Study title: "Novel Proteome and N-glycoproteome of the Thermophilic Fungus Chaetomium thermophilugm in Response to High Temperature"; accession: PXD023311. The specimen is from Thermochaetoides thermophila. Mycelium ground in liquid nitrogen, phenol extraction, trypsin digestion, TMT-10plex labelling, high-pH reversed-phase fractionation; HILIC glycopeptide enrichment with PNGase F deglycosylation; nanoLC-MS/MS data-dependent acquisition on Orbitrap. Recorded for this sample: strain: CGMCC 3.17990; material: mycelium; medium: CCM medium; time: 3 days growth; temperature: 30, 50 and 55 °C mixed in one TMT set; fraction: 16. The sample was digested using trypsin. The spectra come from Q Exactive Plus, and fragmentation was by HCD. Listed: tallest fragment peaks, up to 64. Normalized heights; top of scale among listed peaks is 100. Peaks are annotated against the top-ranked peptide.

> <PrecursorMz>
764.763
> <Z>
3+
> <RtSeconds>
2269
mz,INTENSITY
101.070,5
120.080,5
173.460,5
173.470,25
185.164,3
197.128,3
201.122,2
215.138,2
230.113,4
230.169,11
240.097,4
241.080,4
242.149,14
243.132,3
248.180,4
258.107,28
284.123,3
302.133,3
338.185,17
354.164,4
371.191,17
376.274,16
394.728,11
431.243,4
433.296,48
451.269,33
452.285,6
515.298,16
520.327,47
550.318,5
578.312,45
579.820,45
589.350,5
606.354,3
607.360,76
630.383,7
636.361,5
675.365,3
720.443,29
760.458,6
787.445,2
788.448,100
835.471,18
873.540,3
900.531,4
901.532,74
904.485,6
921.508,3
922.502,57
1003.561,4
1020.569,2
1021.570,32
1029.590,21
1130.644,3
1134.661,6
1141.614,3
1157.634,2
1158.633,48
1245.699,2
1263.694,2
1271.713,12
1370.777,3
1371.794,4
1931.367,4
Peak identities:
376.27	y1+
433.30	y2+
520.33	y3+
607.36	y4+
720.44	y5+
835.47	y6+
922.50	y7+
1021.57	y8+
1134.66	y9+
1263.69	y10+
431.24	b2+
578.31	b3+
675.37	b4+
788.45	b5+
901.53	b6+
1029.59	b7+
1158.63	b8+
1271.71	b9+
1370.78	b10+
589.35	y4-H2O+
904.49	y7-H2O+
1003.56	y8-H2O+
1141.61	b8-NH3+
550.32	a3+
760.46	a5+
873.54	a6+
1130.64	a8+
201.12	int LS
215.14	int EI-CO
230.11	int QE-CO
240.10	int QE-H2O
242.15	int LQ
243.13	int EI
258.11	int QE
284.12	int VSD-H2O
302.13	int VSD
371.19	int LQE
452.29	int PLLQ
101.07	immonium Q
120.08	immonium F
230.17	whole tag
Best match: (tmt)-SNFPLLQEIVSDLSSGK(tmt) 99%
PTMs: a TMT 6/10/11-plex tag on the N-terminus and a TMT 6/10/11-plex tag on K17 | Calculated monoisotopic mass: 2291.2779 Da | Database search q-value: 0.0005 | Source protein: Long-chain fatty-acid-CoA ligase-like protein (CTHT_0014850, G0S1U5) | Location: 207-223 | Measured neutral mass: 2291.267 Da